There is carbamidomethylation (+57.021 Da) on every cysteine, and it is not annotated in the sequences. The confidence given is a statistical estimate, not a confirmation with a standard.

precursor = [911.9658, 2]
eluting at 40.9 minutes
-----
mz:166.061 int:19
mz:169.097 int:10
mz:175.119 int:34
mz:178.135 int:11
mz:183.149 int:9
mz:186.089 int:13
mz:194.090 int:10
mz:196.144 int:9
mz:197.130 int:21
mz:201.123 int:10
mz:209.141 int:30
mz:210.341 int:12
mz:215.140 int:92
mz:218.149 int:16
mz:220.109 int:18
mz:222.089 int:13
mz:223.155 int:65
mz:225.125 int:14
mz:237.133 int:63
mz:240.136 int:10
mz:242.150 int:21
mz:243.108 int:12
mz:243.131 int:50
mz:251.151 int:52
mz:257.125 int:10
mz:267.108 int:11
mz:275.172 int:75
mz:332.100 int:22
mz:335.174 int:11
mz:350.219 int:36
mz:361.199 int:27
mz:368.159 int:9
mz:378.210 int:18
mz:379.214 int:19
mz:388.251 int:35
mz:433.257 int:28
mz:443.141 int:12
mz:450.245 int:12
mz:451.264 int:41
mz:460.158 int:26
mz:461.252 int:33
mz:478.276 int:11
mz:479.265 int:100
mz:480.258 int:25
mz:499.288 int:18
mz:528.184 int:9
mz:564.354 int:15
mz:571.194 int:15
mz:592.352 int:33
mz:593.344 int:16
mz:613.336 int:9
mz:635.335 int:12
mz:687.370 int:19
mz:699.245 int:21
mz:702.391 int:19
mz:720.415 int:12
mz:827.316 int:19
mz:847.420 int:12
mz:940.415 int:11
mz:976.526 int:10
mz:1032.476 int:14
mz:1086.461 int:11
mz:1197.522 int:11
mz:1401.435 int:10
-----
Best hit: EIVHIQAGQCGNQIGAK
P(correct): 50%
Other possibilities: EIVHLQAGQCGNQIGAK, probability 50%
Neutral mass: 1821.917 Da
Explained peaks (top candidate):
y2: 218.15
y3: 275.17
y4: 388.25
y7: 687.37
y8: 847.42
y10: 1032.48
b2: 243.13
b4: 479.27
b5: 592.35
b6: 720.42
b9: 976.53
y2-NH3: 201.12
y5-NH3: 499.29
y6-NH3: 613.34
b2-H2O: 225.13
b4-H2O: 461.25
b6-H2O: 702.39
b9-NH3²⁺: 480.26
a2: 215.14
a5: 564.35
internal-GQ: 186.09
internal-VH-CO: 209.14
internal-HI-CO: 223.16
internal-VH: 237.13
internal-IQ: 242.15
internal-NQ: 243.11
internal-HI: 251.15
internal-QAG: 257.13
internal-IVH: 350.22
internal-HIQA: 450.25
internal-VHIQ: 478.28

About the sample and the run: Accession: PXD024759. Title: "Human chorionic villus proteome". Origin (species): Homo sapiens. Experimental condition: material: chorionic villus. Proteins were cut into peptides with trypsin. The data come from Q Exactive.